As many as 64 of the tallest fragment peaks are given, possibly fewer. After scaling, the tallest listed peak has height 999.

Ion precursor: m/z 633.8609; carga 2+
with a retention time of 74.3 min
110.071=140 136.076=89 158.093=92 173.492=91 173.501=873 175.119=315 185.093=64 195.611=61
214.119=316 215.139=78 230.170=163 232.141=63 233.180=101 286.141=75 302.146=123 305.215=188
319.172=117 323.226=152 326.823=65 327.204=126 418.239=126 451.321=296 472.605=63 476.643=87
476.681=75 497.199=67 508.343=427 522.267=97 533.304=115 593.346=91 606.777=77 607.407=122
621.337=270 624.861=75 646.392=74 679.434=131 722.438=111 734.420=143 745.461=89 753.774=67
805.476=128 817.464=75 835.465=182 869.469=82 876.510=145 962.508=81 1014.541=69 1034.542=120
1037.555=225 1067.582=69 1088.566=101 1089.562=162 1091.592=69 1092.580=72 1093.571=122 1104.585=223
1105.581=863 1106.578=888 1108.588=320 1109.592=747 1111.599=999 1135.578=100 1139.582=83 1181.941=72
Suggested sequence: [+304.2071]-GC[+57.0215]VITISGR
Estimated confidence: 99%
Mods: a TMTpro tag on the N-terminus and carbamidomethylation on C2; Calculated monoisotopic mass: 1265.7086 Da; Mass error: -1.1 ppm; Share of listed intensity explained: 18%; Cleavages seen: 7 of 8; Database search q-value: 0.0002; Protein: Cytosolic acyl coenzyme A thioester hydrolase (Acot7, Q91V12); Precursor neutral mass: 1265.707 Da; Stretches of unproven order: G1-C2
Ions assigned:
158.093  y1-17
175.119  y1
232.141  y2
302.146  y3-17
305.215  tag ion
319.172  y3
522.267  b2
533.304  y5
593.346  a3
621.337  b3
624.861  precursor-18^2+
646.392  y6
734.420  b4
745.461  y7
817.464  b5-18
835.465  b5

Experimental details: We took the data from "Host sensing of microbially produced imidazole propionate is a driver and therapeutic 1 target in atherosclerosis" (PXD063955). Sample source (organism): Mus musculus. enzyme=trypsin. The instrument in this experiment was Orbitrap Fusion; ions were fragmented by HCD.